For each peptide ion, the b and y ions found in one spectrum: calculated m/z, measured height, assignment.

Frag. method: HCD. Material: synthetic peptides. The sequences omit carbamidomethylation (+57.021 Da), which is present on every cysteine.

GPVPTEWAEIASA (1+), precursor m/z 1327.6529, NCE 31
155.081 13 b2
254.150 25 b3
452.250 14 b5
581.293 43 b6
747.367 10 y7
767.372 61 b7
838.409 60 b8
967.452 100 b9
1074.510 31 y10
1080.536 47 b10
1151.573 28 b11
1238.605 13 b12

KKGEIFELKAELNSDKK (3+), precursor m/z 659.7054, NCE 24
129.102 100 b2^2
147.113 29 y1
257.197 14 b2
275.208 57 y2
516.788 7 y9^2
537.321 29 b9^2
572.840 21 b10^2
573.330 43 y10^2
637.361 14 b11^2
637.851 14 y11^2
693.903 7 b12^2
704.394 7 y6
832.456 29 b7
833.436 21 y7
851.954 100 b15^2
860.959 86 y15^2
904.473 29 y8
916.002 36 b16^2
925.007 86 y16^2
945.540 14 b8

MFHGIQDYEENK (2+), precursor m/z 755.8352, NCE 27
147.113 10 y1
261.156 20 y2
390.198 9 y3
416.175 33 b3
473.197 11 b4
519.241 6 y4
586.281 14 b5
616.781 100 y10^2
682.304 17 y5
690.315 16 y11^2
714.339 8 b6
797.331 7 y6
829.366 9 b7
925.390 14 y7
992.429 5 b8
1038.474 7 y8
1095.495 46 y9
1121.472 10 b9
1232.554 9 y10
1250.515 12 b10

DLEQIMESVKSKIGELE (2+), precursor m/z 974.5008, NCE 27
148.060 14 y1
229.118 36 b2
261.145 31 y2
358.161 31 b3
447.209 16 y4
486.219 100 b4
560.293 19 y5
599.304 84 b5
675.353 23 y12^2
688.388 19 y6
730.344 24 b6
731.895 20 y13^2
751.400 36 b13^2
775.420 46 y7
795.924 44 y14^2
844.432 46 b15^2
859.387 27 b7
860.445 49 y15^2
900.974 66 b16^2
903.515 56 y8
916.987 27 y16^2
946.419 16 b8
1002.583 23 y9
1089.615 50 y10
1218.658 24 y11
1260.614 10 b11
1349.698 46 y12
1388.709 10 b12
1462.782 9 y13

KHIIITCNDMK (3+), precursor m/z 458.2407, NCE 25
147.113 31 y1
246.668 16 b4^2
266.161 12 b2
278.153 44 y2
303.210 17 b5^2
334.131 6 y5^2
353.734 9 b6^2
379.245 39 b3
384.654 23 y6^2
393.180 5 y3
433.749 2 b7^2
441.196 8 y7^2
490.771 1 b8^2
492.329 79 b4
497.738 1 y8^2
507.223 25 y4
548.284 18 b9^2
605.413 23 b5
613.805 7 b10^2
622.810 3 y10^2
667.254 61 y5
706.461 6 b6
768.302 100 y6
866.492 1 b7
881.386 18 y7
994.470 2 y8

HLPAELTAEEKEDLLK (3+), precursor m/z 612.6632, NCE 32
147.113 18 y1
251.150 100 b2
260.197 8 y2
274.645 1 b5^2
373.281 8 y3
381.711 3 b7^2
419.240 3 b4
488.308 5 y4
502.269 2 y8^2
537.787 4 y9^2
548.283 13 b5
588.311 5 y10^2
617.350 7 y5
644.853 3 y11^2
661.367 9 b6
709.375 9 y12^2
732.354 6 b13^2
744.893 6 y13^2
745.445 9 y6
762.414 3 b7
788.896 1 b14^2
793.420 81 y14^2
833.452 3 b8
845.438 1 b15^2
849.962 5 y15^2
874.488 9 y7
962.494 2 b9
1003.531 11 y8
1074.568 16 y9
1091.537 2 b10
1175.615 19 y10
1288.699 6 y11
1417.742 3 y12
1488.779 2 y13

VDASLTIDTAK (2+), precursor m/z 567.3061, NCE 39
147.113 17 y1
215.103 100 b2
218.150 16 y2
286.140 15 b3
319.198 44 y3
373.172 3 b4
434.225 44 y4
547.309 26 y5
648.356 51 y6
761.440 21 y7
848.472 23 y8
919.509 22 y9
1034.536 15 y10

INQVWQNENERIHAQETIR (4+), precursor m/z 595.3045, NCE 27
175.119 3 y1
228.134 28 b2
356.193 24 b3
359.198 2 y6^2
389.251 2 y3
427.728 2 y7^2
455.261 6 b4
456.244 2 y11^3
499.259 2 y12^3
518.293 2 y4
537.273 9 y13^3
562.320 4 y9^2
579.959 15 y14^3
626.841 3 y10^2
641.986 100 y15^3
646.352 3 y5
675.008 53 y16^3
683.863 7 y11^2
706.339 6 b11^2
717.389 7 y6
717.695 27 y17^3
748.384 11 y12^2
755.709 18 y18^3
805.406 40 y13^2
869.435 30 y14^2
962.475 45 y15^2
1012.009 12 y16^2

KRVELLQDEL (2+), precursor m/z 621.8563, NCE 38
132.102 30 y1
285.203 12 b2
313.703 11 b5^2
370.245 15 b6^2
434.274 10 b7^2
491.788 46 b8^2
513.314 52 b4
626.398 85 b5
739.482 100 b6
867.541 59 b7
982.568 97 b8
1111.611 15 b9

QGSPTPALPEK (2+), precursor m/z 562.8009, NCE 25
147.113 6 y1
186.087 25 b2
273.119 32 b3
276.155 2 y2
327.695 5 y6^2
373.208 75 y3
426.745 31 y8^2
470.261 9 y9^2
471.220 3 b5
486.292 8 y4
557.329 5 y5
654.382 100 y6
752.394 8 b8
755.430 10 y7
852.483 74 y8
939.515 18 y9
996.536 10 y10

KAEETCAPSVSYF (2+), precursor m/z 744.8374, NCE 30
166.086 36 y1
200.139 2 b2
329.150 59 y2
360.155 2 b6^2
395.674 6 b7^2
416.182 7 y3
444.200 5 b8^2
458.225 9 b4
487.716 6 b9^2
515.250 3 y4
537.250 2 b10^2
559.272 8 b5
580.766 12 b11^2
699.335 25 y6
719.303 15 b6
770.372 2 y7
790.340 100 b7
887.393 3 b8
974.425 28 b9
1073.493 35 b10
1160.525 41 b11
1323.589 3 b12

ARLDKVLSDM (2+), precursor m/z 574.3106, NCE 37
150.058 53 y1
228.146 10 b2
265.085 42 y2
292.679 2 b5^2
341.230 4 b3
342.214 22 b6^2
352.117 11 y3
398.756 18 b7^2
442.272 8 b8^2
456.257 81 b4
465.201 3 y4
499.785 24 b9^2
584.352 100 b5
683.420 65 b6
692.365 2 y6
796.504 32 b7
883.536 5 b8
920.476 1 y8
998.563 11 b9

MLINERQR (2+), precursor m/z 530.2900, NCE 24
175.119 93 y1
245.132 100 b2
303.178 33 y2
358.216 11 b3
408.228 18 y6^2
459.279 97 y3
464.770 17 y7^2
472.259 9 b4
588.321 13 y4
601.301 39 b5
702.364 18 y5
757.403 22 b6
815.448 16 y6
885.461 44 b7